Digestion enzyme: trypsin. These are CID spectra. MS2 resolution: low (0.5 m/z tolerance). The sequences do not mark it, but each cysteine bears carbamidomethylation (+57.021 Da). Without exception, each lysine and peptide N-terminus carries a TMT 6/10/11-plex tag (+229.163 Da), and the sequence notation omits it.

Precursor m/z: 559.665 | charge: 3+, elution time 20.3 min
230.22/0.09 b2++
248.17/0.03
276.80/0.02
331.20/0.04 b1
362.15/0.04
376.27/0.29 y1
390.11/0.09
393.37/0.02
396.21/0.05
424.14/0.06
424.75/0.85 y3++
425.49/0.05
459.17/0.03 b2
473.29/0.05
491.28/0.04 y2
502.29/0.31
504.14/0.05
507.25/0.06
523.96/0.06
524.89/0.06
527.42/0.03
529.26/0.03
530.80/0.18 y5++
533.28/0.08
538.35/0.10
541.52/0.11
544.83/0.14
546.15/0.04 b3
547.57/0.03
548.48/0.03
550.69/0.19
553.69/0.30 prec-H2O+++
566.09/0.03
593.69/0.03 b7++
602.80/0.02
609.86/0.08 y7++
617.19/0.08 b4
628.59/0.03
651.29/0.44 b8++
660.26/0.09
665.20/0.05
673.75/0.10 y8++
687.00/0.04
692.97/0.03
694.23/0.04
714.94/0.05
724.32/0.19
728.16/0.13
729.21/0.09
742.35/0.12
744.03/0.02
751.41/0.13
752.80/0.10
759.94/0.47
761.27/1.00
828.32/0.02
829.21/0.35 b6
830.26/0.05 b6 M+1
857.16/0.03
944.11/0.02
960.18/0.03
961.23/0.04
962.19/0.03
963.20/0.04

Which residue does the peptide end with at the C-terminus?
Lysine, written K.

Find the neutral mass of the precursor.
1675.973 Da; that is (m/z − 1.00728) times 3.

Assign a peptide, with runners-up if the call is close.
TQSAPDKDK
Probability: 0.99